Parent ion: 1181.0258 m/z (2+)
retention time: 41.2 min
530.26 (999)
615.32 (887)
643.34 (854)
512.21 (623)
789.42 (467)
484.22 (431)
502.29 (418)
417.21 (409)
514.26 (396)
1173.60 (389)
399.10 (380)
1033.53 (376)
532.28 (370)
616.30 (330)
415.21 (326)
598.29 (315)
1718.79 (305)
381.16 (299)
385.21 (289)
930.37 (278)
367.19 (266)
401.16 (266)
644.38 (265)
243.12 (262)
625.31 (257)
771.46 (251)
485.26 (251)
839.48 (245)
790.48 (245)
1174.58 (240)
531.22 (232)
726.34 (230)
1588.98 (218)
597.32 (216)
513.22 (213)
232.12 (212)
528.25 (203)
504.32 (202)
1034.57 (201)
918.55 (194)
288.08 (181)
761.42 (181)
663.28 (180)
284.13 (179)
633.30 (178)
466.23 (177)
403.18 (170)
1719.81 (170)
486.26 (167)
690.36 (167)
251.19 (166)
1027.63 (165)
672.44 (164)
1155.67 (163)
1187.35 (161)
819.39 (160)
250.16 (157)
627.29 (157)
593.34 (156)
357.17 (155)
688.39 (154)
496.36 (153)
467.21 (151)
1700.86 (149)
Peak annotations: 250.16 -> y3 +SGS; 381.16 -> y4 +M; 528.25 -> y5 +F; 930.37 -> y9; 1718.79 -> y17; 243.12 -> b2 +LE; 415.21 -> b4 +GD; 530.26 -> b5 +D; 643.34 -> b6 +I; 839.48 -> b8 +PV; 1027.63 -> b10 +ST; 232.12 -> y3-H2O; 1700.86 -> y17-H2O; 512.21 -> b5-H2O; 625.31 -> b6-H2O; 502.29 -> a5; 615.32 -> a6; 513.22 -> b5-H2O isotope; 531.22 -> b5 isotope; 644.38 -> b6 isotope; 1719.81 -> y17 isotope
Top candidate: LEGDDIPVSTFTGVEDGTFMSGS, 99%
Matched intensity: 42%
Backbone bonds with an ion: 10 of 22
Measured neutral mass: 2360.037 Da

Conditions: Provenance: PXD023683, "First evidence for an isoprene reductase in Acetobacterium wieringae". Sample details: organism: enrichment culture (Acetobacterium wieringae and Comamonas sp.); material: cells; medium: H2/bicarbonate minimal medium; treatment: isoprene; time: 10 days. Protein cleavage by trypsin. Mass spectrometer: Orbitrap Fusion Lumos. Fragmentation method: HCD. Low-resolution MS/MS; allow 0.5 m/z on fragment masses.